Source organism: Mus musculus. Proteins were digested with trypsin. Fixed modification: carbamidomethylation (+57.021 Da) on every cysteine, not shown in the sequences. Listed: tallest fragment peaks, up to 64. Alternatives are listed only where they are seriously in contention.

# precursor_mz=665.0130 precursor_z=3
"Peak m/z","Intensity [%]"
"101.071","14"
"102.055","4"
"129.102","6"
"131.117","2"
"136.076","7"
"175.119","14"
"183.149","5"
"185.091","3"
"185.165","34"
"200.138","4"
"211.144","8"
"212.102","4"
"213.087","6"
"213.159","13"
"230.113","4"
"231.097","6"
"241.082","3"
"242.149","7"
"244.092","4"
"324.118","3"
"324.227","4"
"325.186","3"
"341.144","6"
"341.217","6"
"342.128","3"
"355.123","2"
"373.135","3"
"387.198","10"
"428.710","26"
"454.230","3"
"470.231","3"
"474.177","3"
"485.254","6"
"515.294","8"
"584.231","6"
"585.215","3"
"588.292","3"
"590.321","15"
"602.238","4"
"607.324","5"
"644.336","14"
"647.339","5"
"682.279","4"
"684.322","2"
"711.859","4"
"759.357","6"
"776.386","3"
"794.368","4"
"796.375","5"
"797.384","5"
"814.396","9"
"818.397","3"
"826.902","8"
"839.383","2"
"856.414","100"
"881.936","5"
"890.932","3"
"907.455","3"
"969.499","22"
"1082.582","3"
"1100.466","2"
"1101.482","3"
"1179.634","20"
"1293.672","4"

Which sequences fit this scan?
{"VLQTEENPLLPDEKPDR": 0.99}

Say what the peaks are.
[(175.12, "y1"), (387.20, "y3"), (515.29, "y4"), (644.34, "y5"), (759.36, "y6"), (856.41, "y7"), (428.71, "y7 2+"), (969.50, "y8"), (485.25, "y8 2+"), (1082.58, "y9"), (1179.63, "y10"), (590.32, "y10 2+"), (1293.67, "y11"), (647.34, "y11 2+"), (711.86, "y12 2+"), (776.39, "y13 2+"), (826.90, "y14 2+"), (890.93, "y15 2+"), (213.16, "b2"), (341.22, "b3"), (814.40, "b7"), (839.38, "y7-NH3"), (818.40, "y14-NH3 2+"), (881.94, "y15-H2O 2+"), (796.38, "b7-H2O"), (185.17, "a2"), (183.15, "internal PL-CO"), (185.09, "internal PD-CO"), (211.14, "internal PL"), (212.10, "internal NP"), (213.09, "internal PD"), (230.11, "internal QT"), (231.10, "internal TE"), (242.15, "internal LQ"), (244.09, "internal EN"), (324.12, "internal PDE-H2O"), (324.23, "internal PLL"), (325.19, "internal NPL"), (341.14, "internal ENP"), (342.13, "internal PDE"), (355.12, "internal EEN-H2O"), (373.14, "internal EEN"), (454.23, "internal ENPL"), (101.07, "imm Q"), (102.06, "imm E"), (797.38, "b7-H2O M+1")]

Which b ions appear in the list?
b2, b3 and b7.

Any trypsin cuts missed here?
Zero missed sites.